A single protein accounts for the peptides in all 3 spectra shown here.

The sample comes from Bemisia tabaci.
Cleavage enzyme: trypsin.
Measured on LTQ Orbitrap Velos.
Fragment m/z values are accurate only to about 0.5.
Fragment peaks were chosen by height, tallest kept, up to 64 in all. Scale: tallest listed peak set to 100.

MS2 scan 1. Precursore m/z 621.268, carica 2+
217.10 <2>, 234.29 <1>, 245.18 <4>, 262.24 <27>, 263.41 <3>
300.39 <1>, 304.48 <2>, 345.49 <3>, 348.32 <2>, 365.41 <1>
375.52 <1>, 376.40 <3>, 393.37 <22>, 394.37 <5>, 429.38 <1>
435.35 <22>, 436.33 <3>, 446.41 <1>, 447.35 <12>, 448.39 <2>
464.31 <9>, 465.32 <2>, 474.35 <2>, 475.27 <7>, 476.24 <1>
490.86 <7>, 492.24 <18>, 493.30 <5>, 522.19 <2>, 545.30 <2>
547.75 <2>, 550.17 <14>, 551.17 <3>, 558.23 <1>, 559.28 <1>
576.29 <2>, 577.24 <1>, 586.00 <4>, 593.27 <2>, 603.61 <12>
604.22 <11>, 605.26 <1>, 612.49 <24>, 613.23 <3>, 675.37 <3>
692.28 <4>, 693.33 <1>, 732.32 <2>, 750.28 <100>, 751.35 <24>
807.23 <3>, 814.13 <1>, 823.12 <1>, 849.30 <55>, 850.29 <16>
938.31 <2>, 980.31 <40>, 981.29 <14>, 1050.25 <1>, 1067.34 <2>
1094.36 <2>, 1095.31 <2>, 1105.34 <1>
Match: FNMVEADMER
Assignment confidence: 0.99
Peak annotations: 245.18: b2-17 | 262.24: b2 | 393.37: b3 | 394.37: b3 isotope | 435.35: y3 | 436.33: y3 isotope | 464.31: a4 | 474.35: b4-18 | 475.27: b4-17 | 476.24: b4-17 isotope | 490.86: y8^2+ | 492.24: b4 | 493.30: b4 isotope | 547.75: y9^2+ | 550.17: y4 | 551.17: y4 isotope | 593.27: a5 | 604.22: b5-17 or y5-17 | 612.49: precursor-18^2+ | 675.37: b6-17 | 692.28: b6 | 693.33: b6 isotope | 732.32: y6-18 | 750.28: y6 | 751.35: y6 isotope | 807.23: b7 | 849.30: y7 | 850.29: y7 isotope | 980.31: y8 | 981.29: y8 isotope

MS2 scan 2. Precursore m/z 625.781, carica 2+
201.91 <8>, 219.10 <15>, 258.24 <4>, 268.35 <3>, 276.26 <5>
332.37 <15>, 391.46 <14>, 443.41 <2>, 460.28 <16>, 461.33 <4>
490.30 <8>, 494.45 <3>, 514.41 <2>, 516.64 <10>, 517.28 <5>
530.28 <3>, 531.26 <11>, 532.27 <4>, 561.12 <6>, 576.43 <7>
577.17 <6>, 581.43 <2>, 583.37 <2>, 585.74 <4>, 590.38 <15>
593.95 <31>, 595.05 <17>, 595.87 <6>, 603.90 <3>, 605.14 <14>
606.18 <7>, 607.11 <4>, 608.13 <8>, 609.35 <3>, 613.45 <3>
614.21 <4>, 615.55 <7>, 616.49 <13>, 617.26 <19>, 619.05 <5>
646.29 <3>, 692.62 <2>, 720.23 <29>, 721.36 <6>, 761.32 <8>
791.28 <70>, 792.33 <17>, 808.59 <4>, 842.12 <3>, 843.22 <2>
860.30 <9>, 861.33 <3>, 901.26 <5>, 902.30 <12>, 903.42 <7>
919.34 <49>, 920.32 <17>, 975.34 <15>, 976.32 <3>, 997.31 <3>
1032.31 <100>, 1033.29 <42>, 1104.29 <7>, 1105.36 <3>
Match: AM(+15.99)LQADDVDEK
Assignment confidence: 0.99
Peak annotations: 219.10: b2 | 276.26: y2 | 332.37: b3 | 460.28: b4 | 461.33: b4 isotope | 490.30: y4 | 516.64: y9^2+ | 531.26: b5 | 532.27: b5 isotope | 590.38: y10^2+ | 605.14: y5 | 606.18: y5 isotope | 646.29: b6 | 720.23: y6 | 721.36: y6 isotope | 761.32: b7 | 791.28: y7 | 792.33: y7 isotope | 860.30: b8 | 861.33: b8 isotope | 902.30: y8-17 | 903.42: y8-17 isotope | 919.34: y8 | 920.32: y8 isotope | 975.34: b9 | 976.32: b9 isotope | 1032.31: y9 | 1033.29: y9 isotope | 1104.29: b10 | 1105.36: b10 isotope

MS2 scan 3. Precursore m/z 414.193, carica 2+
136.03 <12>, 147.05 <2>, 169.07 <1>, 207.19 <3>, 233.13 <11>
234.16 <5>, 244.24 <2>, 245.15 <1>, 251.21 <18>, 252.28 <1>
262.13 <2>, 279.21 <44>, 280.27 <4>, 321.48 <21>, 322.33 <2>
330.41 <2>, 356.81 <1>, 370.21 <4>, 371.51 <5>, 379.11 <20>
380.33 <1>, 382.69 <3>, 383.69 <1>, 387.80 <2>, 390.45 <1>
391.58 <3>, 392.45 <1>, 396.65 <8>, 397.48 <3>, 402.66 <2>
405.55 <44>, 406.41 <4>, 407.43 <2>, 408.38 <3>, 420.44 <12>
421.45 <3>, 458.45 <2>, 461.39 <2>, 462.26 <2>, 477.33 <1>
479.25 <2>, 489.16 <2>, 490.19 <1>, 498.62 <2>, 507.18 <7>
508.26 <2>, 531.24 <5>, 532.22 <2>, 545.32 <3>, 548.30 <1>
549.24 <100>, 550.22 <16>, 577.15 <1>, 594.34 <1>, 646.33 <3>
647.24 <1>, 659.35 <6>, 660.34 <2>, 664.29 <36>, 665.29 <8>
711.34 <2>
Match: YDEVSSK
Assignment confidence: 0.99
Peak annotations: 147.05: y1 | 251.21: a2 | 279.21: b2 | 321.48: y3 | 405.55: precursor-18^2+ | 420.44: y4 | 421.45: y4 isotope | 479.25: a4 | 507.18: b4 | 508.26: b4 isotope | 531.24: y5-18 | 532.22: y5-18 isotope | 549.24: y5 | 550.22: y5 isotope | 646.33: y6-18 | 647.24: y6-18 isotope | 664.29: y6 | 665.29: y6 isotope

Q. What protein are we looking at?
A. Tropomyosin (BEMITA_LOCUS3840, A0A9P0CE00).

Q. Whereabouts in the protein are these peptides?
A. YDEVSSK (162-168), FNMVEADMER (169-178), AMLQADDVDEK (179-189).

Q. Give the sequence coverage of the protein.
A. Residues covered: 28; residues in the protein: 284; coverage: 10%.